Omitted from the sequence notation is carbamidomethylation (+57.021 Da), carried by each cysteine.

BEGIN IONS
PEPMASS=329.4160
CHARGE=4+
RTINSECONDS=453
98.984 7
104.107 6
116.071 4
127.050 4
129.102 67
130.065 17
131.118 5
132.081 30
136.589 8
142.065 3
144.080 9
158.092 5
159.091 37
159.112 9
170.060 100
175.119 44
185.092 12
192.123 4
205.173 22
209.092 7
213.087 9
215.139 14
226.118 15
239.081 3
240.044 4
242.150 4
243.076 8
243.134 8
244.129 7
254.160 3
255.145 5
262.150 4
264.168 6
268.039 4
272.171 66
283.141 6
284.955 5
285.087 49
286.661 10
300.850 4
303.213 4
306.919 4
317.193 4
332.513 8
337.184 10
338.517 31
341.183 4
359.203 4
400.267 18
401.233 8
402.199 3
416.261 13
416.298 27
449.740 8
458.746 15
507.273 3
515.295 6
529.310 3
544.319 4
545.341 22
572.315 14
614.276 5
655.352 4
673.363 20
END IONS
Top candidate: WDPDKTGDKPR [99%]
Explained intensity: 38%
Bonds covered: 9 of 10
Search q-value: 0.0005
Protein match: Succinate dehydrogenase [ubiquinone] iron-sulfur subunit, mitochondrial (Sdhb, Q9CQA3)
Species: Mus musculus
Order not shown by the fragments: W1-D2
Annotation: y2 2+ at 136.59 | y1-NH3 at 158.09 | Imm-W at 159.09 | y1 at 175.12 | y3-NH3 2+ at 192.12 | y2-H2O at 254.16 | y2-NH3 at 255.15 | y2 at 272.17 | y5 2+ at 286.66 | y6 2+ at 337.18 | y9 3+ at 338.52 | internal-PDK at 341.18 | y3 at 400.27 | y7 2+ at 401.23 | internal-DKTG at 402.20 | y8-H2O 2+ at 449.74 | y8 2+ at 458.75 | y9 2+ at 507.27 | y4 at 515.30 | y5 at 572.32 | internal-PDKTGD at 614.28 | y6-H2O at 655.35 | y6 at 673.36

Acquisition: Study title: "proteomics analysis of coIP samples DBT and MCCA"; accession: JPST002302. Species of origin: Mus musculus. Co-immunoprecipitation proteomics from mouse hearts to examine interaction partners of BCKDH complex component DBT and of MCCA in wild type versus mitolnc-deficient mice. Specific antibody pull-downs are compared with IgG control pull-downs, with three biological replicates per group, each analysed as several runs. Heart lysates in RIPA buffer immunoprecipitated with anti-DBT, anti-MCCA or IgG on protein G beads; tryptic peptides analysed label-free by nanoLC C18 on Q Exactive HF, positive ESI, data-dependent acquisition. Sample conditions: treatment: IgG control pull-down. Protease: trypsin. Method used for fragmentation: HCD.